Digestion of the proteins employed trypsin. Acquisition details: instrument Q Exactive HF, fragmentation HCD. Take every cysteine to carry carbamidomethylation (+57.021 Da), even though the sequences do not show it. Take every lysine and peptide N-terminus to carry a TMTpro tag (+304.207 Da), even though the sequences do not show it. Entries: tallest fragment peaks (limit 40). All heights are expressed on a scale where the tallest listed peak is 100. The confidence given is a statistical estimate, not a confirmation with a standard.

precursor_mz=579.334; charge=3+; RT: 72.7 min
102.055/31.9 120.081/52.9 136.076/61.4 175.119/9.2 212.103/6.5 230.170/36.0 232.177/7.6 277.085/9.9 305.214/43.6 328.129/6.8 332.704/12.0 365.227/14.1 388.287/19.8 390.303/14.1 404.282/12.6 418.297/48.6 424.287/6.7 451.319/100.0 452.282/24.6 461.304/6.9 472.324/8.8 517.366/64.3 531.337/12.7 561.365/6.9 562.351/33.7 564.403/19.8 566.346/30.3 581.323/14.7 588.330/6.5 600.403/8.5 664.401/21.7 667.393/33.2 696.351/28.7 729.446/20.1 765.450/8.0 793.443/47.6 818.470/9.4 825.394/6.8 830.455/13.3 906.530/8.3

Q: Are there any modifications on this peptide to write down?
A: Yes. What should be reported: oxidation on M3.

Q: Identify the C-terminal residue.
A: The residue is lysine (K).

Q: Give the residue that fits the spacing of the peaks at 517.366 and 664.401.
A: The distance between the peaks is 147.035, which fits the residue mass of methionine (M) with oxidation, 147.035.

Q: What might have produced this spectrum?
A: IVM[+15.9949]ELYTDK
ID confidence: 0.99

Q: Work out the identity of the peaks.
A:
102.055  immonium E
136.076  immonium Y
277.085  internal M[+15.9949]E
305.214  whole tag
390.303  a1
418.297  b1
451.319  y1
517.366  b2
566.346  y2
600.403  b3-64
664.401  b3
667.393  y3
729.446  b4-64
765.450  a4
793.443  b4
830.455  y4
906.530  b5

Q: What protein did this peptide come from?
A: Peptidyl-prolyl cis-trans isomerase CYP19-2 (CYP19-2, Q9SKQ0), residues 21 to 29; it is shared, with other genes numbering 2.

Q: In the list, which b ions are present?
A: b1, b2, b3, b4 and b5.